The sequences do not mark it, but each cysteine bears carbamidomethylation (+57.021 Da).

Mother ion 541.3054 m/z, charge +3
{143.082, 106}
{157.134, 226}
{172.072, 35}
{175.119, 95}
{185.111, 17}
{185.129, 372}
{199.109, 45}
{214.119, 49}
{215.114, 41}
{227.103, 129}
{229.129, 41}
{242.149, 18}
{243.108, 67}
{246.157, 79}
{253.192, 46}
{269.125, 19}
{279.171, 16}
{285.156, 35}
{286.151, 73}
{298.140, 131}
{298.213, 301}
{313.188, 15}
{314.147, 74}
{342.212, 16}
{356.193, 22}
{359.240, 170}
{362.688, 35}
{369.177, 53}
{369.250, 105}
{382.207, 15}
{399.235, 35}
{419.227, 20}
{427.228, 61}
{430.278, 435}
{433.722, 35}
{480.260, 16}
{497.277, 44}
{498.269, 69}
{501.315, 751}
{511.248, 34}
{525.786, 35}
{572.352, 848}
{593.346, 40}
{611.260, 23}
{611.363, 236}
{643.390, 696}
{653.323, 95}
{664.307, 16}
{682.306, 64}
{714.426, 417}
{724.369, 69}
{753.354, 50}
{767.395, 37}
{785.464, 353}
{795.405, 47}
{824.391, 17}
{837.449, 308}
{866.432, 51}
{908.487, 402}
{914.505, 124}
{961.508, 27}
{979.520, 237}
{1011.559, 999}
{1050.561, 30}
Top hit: ALLAGGGAPEAAAAAALAR
Reliability: high, 99%
Other possibilities: none in contention
PTMs: none
Chemical formula: C70H120N22O22
Calculated mass: 1620.8948 Da
Share of listed intensity explained: 85%
Cleavages seen: 14 of 18
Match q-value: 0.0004
Source protein: T-complex protein 1 subunit delta (LOC113497142, A0A7E5VVN0)
Species: Trichoplusia ni
Order not fixed by the main ion series: A1-L2, G5-A8
Labelled peaks:
| m/z | ion |
|---|---|
| 1011.559 | y11 |
| 572.352 | y6 |
| 501.315 | y5 |
| 643.390 | y7 |
| 430.278 | y4 |
| 714.426 | y8 |
| 908.487 | b11 |
| 185.129 | b2 |
| 785.464 | y9 |
| 837.449 | b10 |
| 298.213 | b3 |
| 979.520 | b12 |
| 157.134 | a2 |
| 359.240 | y3 |
| 298.140 | int(APE) |
| 227.103 | int(PE) |
| 914.505 | y10 |
| 143.082 | int(AA) |
| 369.250 | b4 |
| 175.119 | y1 |
| 246.157 | y2 |
| 243.108 | int(AGGG) |
| 369.177 | int(APEA) |
| 214.119 | int(AAA) |
| 199.109 | int(PE-28) |
| 497.277 | y11-18^2+ |
| 229.129 | y2-17 |
| 593.346 | b8-18 |
| 285.156 | int(AAAA) |
| 172.072 | int(GGG) |
| 511.248 | int(PEAAAA) |
| 1050.561 | b13 |
| 961.508 | b12-18 |
| 242.149 | int(LAG) |
| 342.212 | y3-17 |

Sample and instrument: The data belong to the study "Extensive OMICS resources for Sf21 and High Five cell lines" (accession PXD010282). Species listed for the study: Spodoptera frugiperda and Trichoplusia ni. Experimental condition: strain: High Five; material: cells; extract: tryptic peptides, high pH reversed-phase prefractionated; method: MaxQuant Andromeda peak list, HCD FTMS. Digest: trypsin. Peaks come from MaxQuant's processed lists, in which most multiply charged fragments are given as 1+.